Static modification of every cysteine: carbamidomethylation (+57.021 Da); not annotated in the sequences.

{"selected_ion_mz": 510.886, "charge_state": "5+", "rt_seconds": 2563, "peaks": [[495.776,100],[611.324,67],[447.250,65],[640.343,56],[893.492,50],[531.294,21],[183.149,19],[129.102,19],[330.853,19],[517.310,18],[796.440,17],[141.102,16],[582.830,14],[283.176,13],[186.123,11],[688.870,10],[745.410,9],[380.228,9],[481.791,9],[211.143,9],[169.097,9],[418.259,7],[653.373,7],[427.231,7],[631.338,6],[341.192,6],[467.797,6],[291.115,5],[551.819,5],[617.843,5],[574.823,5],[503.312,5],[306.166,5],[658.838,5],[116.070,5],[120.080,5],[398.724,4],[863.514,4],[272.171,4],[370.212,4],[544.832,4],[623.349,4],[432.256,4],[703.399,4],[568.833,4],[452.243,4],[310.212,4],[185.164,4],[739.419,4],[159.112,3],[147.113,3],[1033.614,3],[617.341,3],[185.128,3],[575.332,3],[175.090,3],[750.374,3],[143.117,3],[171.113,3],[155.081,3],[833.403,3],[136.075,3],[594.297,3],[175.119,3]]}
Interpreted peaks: {"495.78": "y9^2+", "611.32": "y5", "447.25": "y8^2+", "640.34": "b12^2+", "893.49": "y8", "531.29": "y10^2+", "183.15": "int PI-CO", "330.85": "y9^3+", "517.31": "b10^2+", "796.44": "y7", "141.10": "int AP-CO", "582.83": "b11^2+", "283.18": "int PGK", "186.12": "int GK", "688.87": "b13^2+", "745.41": "b14^2+", "380.23": "int PPGK", "481.79": "b9^2+", "211.14": "int PI", "169.10": "int AP", "653.37": "b6", "427.23": "b12^3+", "631.34": "b12-H2O^2+", "341.19": "b3", "306.17": "y5^2+", "398.72": "y7^2+", "863.51": "b8", "272.17": "y2", "370.21": "y6^2+", "432.26": "b8^2+", "310.21": "int PIV", "739.42": "y6", "1033.61": "b10", "185.13": "int IA", "143.12": "int VA-CO", "171.11": "int VA", "155.08": "int PG", "594.30": "y5-NH3", "175.12": "y1"}
Peptide candidates:
1) PSRPSKPIVAMDPIAPPGKPQNPR: near certain
Modifications: none | Elemental formula: C113H188N34O31S | Monoisotopic mass: 2549.3900 Da | Protein: Titin (TTN, Q8WZ42)

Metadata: The sample was taken from Homo sapiens. Sample details: clinical group: histologically normal; time: adult; material: heart; extract: SDS-PAGE gel protein fractionation; method: gel fractionation, LTQ Orbitrap Elite; fraction: 03. Digestion enzyme: trypsin. Fragmentation method: HCD.